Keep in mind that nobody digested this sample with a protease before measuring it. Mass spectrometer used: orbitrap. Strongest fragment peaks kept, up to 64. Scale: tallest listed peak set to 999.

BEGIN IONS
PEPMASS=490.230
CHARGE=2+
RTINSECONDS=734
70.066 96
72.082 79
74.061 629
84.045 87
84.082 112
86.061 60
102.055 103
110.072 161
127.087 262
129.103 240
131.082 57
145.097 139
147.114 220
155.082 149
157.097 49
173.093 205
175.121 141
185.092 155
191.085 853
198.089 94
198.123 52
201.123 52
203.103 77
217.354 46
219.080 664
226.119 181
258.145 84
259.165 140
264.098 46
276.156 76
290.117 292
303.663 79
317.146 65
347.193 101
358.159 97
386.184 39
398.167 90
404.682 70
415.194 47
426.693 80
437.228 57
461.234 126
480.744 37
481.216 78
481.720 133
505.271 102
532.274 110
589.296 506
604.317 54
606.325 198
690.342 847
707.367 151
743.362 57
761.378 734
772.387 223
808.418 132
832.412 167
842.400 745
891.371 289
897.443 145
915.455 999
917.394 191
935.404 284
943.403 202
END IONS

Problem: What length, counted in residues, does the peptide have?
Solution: 10 residues long.

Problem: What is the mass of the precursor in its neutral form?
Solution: 978.445 Da, found by subtracting 1.00728 from the m/z and multiplying the difference by 2.

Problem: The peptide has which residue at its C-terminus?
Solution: Lysine [K].

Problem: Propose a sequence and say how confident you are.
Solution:
  M[+15.9949]AATGANAEK: 99%

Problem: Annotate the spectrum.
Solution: y1+ at 147.114, y2+ at 276.156, y3+ at 347.193, y4+ at 461.234, y5+ at 532.274, y6+ at 589.296, y7+ at 690.342, y8+ at 761.378, y9+ at 832.412, b2+ at 219.080, b3+ at 290.117, y1-H2O+ at 129.103, y2-H2O+ at 258.145, y8-H2O+ at 743.362, b2-CH4SO+ at 155.082, b3-CH4SO+ at 226.119, a2+ at 191.085, precursor-NH3++ at 481.720, T immonium at 74.061, E-H2O immonium at 84.045, K-NH3 immonium at 84.082, E immonium at 102.055

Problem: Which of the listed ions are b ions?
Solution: b2 and b3.

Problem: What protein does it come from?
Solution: Uridine phosphorylase 1 (UPP1, Q16831), residues 1 to 10.